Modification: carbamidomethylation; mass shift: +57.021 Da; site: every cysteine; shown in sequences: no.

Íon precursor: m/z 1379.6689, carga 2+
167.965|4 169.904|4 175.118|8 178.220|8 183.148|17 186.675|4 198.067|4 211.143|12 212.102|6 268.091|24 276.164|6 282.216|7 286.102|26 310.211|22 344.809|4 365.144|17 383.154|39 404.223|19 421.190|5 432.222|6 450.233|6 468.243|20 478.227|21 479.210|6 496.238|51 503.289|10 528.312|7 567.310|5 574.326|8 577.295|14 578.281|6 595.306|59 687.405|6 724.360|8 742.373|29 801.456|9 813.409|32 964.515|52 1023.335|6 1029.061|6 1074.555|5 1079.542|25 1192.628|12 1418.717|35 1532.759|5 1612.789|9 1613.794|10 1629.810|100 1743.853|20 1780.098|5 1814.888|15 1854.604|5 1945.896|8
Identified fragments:
175.118  y1
276.164  y2
404.223  y3
503.289  y4
574.326  y5
687.405  y6
801.456  y7
964.515  y8
1079.542  y9
1192.628  y10
1418.717  y12
1532.759  y13
1629.810  y14
1743.853  y15
1814.888  y16
286.102  b2
383.154  b3
496.238  b4
595.306  b5
742.373  b6
813.409  b7
1612.789  y14-NH3
268.091  b2-H2O
365.144  b3-H2O
478.227  b4-H2O
479.210  b4-NH3
577.295  b5-H2O
578.281  b5-NH3
724.360  b6-H2O
468.243  a4
567.310  a5
183.148  PI-CO internal
211.143  PI internal
212.102  NP internal
310.211  PIV internal
421.190  FAMA internal
528.312  PIVFA internal
1613.794  y14-NH3 M+1
Proposed peptide: [Acetyl]-ENPIVFAMANPNPEIDYNLAVQTR (fairly high, 90%)
Elemental formula: C122H188N32O39S | Error: -7.2 ppm | Bonds covered: 21 of 23 | Precursor neutral mass: 2757.323 Da

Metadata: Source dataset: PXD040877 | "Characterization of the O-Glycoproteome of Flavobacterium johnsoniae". The sample was prepared from Flavobacterium johnsoniae UW101. Conditions of this sample: strain: UW101; material: soluble fraction; extract: SDS-PAGE gel bands, trypsin digest. Enzyme: trypsin. Data acquired on Orbitrap Fusion Lumos.